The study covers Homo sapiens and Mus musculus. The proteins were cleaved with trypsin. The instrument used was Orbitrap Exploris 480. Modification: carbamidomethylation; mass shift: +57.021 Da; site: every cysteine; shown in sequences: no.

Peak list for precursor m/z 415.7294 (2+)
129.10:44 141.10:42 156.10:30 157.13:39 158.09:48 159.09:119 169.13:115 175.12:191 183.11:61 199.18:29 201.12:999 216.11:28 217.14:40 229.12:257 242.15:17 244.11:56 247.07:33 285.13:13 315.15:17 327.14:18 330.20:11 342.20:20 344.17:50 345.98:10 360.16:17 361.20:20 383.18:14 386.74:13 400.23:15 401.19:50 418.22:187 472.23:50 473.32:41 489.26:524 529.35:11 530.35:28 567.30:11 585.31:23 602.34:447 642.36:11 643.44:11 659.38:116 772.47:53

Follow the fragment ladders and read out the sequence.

Precursor m/z = 415.7294, charge = 2+, neutral mass = 829.444 Da.

Reading the y ions from the C-terminus, with water plus a proton (19.018) as the start:
y1 175.12: +156.10 = R
y2 361.20: +186.08 = W
y3 418.22: +57.02 = G
y4 489.26: +71.04 = A
y5 602.34: +113.08 = L/I
From the end of the y ladder to the whole peptide (MH+): 228.11 = perhaps D + L/I, or E + V, or M + P (order unknown)

We read the b series from the N-terminus, starting from a proton (1.007):
b2 229.12: +228.11 = perhaps D + L/I, or E + V, or M + P (order unknown)
b3 342.20: +113.08 = L/I

Combined: <228.11>LAGWR. These steps give only the mass of each gap. Leu and Ile weigh the same, so both are written L.

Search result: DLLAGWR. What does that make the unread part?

The gap of 228.11 is DL, calculated 228.111.
Peptide mass: 829.445 Da (calculated).

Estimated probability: 99%
Fragment assignments: 158.09 is y1-NH3; 159.09 is W immonium; 175.12 is y1; 201.12 is a2; 216.11 is GW-CO internal; 229.12 is b2; 242.15 is LAG internal; 244.11 is GW internal; 315.15 is AGW internal; 342.20 is b3; 344.17 is y2-NH3; 361.20 is y2; 401.19 is y3-NH3; 418.22 is y3; 472.23 is y4-NH3; 489.26 is y4; 585.31 is y5-NH3; 602.34 is y5
Probably mixed in: LMDLLGEGLKR (3+), giving 360.16 is b3; 473.32 is y4; 659.38 is y6; 772.47 is y7